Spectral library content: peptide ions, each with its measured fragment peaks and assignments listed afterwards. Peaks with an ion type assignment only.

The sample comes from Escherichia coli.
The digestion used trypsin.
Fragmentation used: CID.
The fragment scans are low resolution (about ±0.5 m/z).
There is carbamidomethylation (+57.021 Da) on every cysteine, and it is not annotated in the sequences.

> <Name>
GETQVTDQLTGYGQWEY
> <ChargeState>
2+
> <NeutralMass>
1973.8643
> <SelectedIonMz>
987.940
mass	intensity (%)	ion
515.15	36	b5
682.17	61	y5
683.26	27	y5+i
845.29	23	y6
902.24	86	y7
955.34	24	b9-17
972.33	57	b9
1003.32	75	y8
1004.27	51	y8+i
1055.43	26	b10-18
1073.35	79	b10
1074.33	41	b10+i
1116.39	27	y9
1293.45	100	b12
1359.34	39	y11
1460.46	44	y12
1478.46	29	b14
1479.45	33	b14+i
Probability correct: 99%

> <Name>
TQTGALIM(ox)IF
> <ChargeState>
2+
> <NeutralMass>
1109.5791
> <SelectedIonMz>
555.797
mass	intensity (%)	ion
279.10	23	y2
426.17	86	y3
441.06	29	b5-18
459.00	45	b5
546.42	100	prec-18(2+)
572.13	32	b6
652.32	35	y5
667.31	30	b7-18
685.23	66	b7
832.43	31	b8
945.41	56	b9
Probability correct: 99%

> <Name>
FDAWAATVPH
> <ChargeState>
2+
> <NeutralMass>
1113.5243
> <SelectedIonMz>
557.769
mass	intensity (%)	ion
235.11	12	y2-18 or a2
253.07	19	y2
263.09	19	b2
334.05	20	b3
352.11	31	y3
426.92	7	y8(2+)
453.18	31	y4
492.06	24	a4
502.06	7	b4-18
520.08	37	b4
521.14	9	b4+i
524.16	74	y5
525.13	14	y5+i
548.54	42	prec-18(2+)
573.07	11	b5-18
591.13	41	b5
592.12	10	b5+i
595.17	100	y6
596.16	22	y6+i
662.19	26	b6
745.23	18	b7-18
763.23	27	b7
764.21	9	b7+i
781.29	39	y7
782.28	10	y7+i
844.24	18	b8-18
852.31	27	y8
853.22	11	y8+i
862.29	10	b8
Probability correct: 99%